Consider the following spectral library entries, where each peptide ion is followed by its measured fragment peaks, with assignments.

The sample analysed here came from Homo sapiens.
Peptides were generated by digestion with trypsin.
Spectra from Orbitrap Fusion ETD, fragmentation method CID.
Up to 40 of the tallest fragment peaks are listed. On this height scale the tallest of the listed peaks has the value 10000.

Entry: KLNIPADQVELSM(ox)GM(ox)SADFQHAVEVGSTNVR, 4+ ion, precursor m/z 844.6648
469.314,4763 b4; 489.279,1368 y4; 511.251,1235 internal PADQV; 576.312,3938 y5; 611.349,1060 b11^2; 633.333,10000 y6;
654.862,1022 b12^2; 719.376,1119 b13-H2O^2; 728.380,1544 b13^2; 732.401,2622 y7; 753.379,2360; 779.888,1294 y14^2;
780.389,1392 y14^2+i; 783.353,2146; 806.048,1015 b22^3; 815.412,1207 y15^2; 829.738,1125; 830.409,2085 b15^2;
835.908,868; 858.919,1580 y16^2; 861.445,6851 y8; 880.497,1249 b8; 882.086,1714 b24^3; 909.445,1658 b17^2;
915.111,880 b25^3; 915.443,2019 b25^3+i; 934.118,1074 b26^3; 960.514,1133 y9; 960.950,4412 y18^2; 966.956,888 b18^2;
969.781,1473 y27^3; 979.562,1276 b9; 1034.464,2024 y19^2; 1077.984,3279 y20^2; 1108.600,2566 b10; 1134.521,1310 y21^2;
1199.048,1077 y22^2; 1221.685,2676 b11; 1258.101,936 b23^2; 1322.629,1493 b24^2
ID confidence: confident